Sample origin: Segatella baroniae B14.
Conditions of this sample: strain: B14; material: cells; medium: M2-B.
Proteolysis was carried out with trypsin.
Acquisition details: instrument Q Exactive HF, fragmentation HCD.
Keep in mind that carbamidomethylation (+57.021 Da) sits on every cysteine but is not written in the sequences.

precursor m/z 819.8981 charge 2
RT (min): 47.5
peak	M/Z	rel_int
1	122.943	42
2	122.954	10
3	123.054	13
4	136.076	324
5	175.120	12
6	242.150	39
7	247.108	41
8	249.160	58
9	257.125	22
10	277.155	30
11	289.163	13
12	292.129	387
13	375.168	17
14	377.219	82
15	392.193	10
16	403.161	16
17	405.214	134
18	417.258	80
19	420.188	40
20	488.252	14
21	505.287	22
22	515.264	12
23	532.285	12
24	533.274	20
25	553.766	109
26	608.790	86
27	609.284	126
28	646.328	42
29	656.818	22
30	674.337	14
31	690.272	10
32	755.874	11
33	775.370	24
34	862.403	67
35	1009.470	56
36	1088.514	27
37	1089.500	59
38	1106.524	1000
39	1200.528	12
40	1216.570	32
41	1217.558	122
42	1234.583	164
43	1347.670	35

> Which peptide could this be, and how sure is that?
1) GAYIQPFSENDKNR (very high)

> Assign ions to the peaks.
y1 (175.120) | y2 (289.163) | y3 (417.258) | y4 (532.285) | y5 (646.328) | y6 (775.370) | y7 (862.403) | y8 (1009.470) | y9 (1106.524) | y9²⁺ (553.766) | y10 (1234.583) | y11 (1347.670) | y11²⁺ (674.337) | y12²⁺ (755.874) | b3 (292.129) | b4 (405.214) | b5 (533.274) | y9-H2O (1088.514) | y10-H2O (1216.570) | y10-NH3 (1217.558) | y10-H2O²⁺ (608.790) | y10-NH3²⁺ (609.284) | b5-H2O (515.264) | b10-H2O (1089.500) | a4 (377.219) | IQ internal (242.150) | YI-CO internal (249.160) | YI internal (277.155) | PFSEND internal (690.272) | immonium Y (136.076)

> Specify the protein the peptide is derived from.
Major outer membrane protein OmpA (PBR_1963, D8DWD3), residues 353 to 366.

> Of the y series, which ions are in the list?
y1, y2, y3, y4, y5, y6, y7, y8, y9, y10, y11 and y12.

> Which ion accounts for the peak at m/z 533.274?
m/z: 533.274 | Ion: b5 | Description: the first 5 residues (GAYIQ), charge 1+